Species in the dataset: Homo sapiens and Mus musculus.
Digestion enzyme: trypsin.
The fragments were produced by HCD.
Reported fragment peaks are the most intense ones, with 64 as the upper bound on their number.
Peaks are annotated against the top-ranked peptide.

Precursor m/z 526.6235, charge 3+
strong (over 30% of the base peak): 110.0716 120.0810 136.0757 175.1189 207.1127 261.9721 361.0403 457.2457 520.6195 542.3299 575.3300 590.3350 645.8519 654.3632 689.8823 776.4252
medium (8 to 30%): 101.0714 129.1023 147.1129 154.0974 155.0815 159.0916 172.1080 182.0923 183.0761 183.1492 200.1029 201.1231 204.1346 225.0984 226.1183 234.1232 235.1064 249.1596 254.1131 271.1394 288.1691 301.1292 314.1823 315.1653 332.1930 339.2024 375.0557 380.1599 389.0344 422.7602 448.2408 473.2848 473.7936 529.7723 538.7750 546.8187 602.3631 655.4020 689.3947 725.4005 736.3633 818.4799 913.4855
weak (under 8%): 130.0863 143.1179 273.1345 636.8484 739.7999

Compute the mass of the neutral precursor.
It is 1576.849 Da, since (m/z − 1.00728) × 3 gives that value.

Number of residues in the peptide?
Peptide length = 14 residues.

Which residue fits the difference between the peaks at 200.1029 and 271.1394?
The gap amounts to 71.0365; the matching residue is alanine (A) at residue mass 71.0371.

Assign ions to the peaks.
175.1189 -> y1, 575.3300 -> y5, 288.1691 -> y5^2+, 422.7602 -> y7^2+, 473.2848 -> y8^2+, 546.8187 -> y9^2+, 590.3350 -> y10^2+, 654.3632 -> y11^2+, 689.8823 -> y12^2+, 725.4005 -> y13^2+, 200.1029 -> b2, 271.1394 -> b3, 645.8519 -> y11-NH3^2+, 182.0923 -> b2-H2O, 183.0761 -> b2-NH3, 254.1131 -> b3-NH3, 101.0714 -> a1, 172.1080 -> a2, 520.6195 -> p-H2O^3+, 207.1127 -> SF-CO internal, 235.1064 -> SF internal, 120.0810 -> imm(F)

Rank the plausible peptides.
QAAQSFTLRPVGFR
Match confidence: 0.99
Also possible: none